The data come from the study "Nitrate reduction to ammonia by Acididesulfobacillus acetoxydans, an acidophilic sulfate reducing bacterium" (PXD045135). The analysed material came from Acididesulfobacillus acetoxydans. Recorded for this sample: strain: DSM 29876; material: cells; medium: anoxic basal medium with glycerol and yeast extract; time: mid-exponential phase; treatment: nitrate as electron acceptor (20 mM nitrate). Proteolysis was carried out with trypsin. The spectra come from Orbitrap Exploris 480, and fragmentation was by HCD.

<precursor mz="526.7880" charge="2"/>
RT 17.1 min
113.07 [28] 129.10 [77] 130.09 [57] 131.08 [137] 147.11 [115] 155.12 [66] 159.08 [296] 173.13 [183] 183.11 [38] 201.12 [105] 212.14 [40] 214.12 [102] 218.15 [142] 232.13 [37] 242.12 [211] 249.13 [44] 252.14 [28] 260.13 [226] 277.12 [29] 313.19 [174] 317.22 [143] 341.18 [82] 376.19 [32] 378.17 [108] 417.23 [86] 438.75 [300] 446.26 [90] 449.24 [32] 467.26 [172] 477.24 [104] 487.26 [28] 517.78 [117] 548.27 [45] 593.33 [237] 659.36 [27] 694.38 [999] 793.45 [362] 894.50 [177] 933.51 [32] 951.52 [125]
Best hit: TGTVTFEVAK [99%]
Mods: none; Chemical formula: C47H77N11O16; Precursor error: +6.1 ppm; Intensity explained: 84%; Cleavages seen: 9 of 9; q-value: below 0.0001; Taxon: Acididesulfobacillus acetoxydans; Residues the ladder does not order: none
Explained peaks: 129.10 -> y1-H2O | 130.09 -> y1-NH3 | 131.08 -> a2 | 147.11 -> y1 | 159.08 -> b2 | 201.12 -> y2-NH3 | 218.15 -> y2 | 232.13 -> a3 | 242.12 -> b3-H2O | 249.13 -> int(TF) | 260.13 -> b3 | 277.12 -> int(FE) | 317.22 -> y3 | 341.18 -> b4-H2O | 376.19 -> int(FEV) | 378.17 -> int(TFE) | 438.75 -> y8-H2O 2+ | 446.26 -> y4 | 449.24 -> int(TVTF) | 467.26 -> y9-H2O 2+ | 477.24 -> int(VTFE) | 517.78 -> p-H2O 2+ | 593.33 -> y5 | 694.38 -> y6 | 793.45 -> y7 | 894.50 -> y8 | 933.51 -> y9-H2O | 951.52 -> y9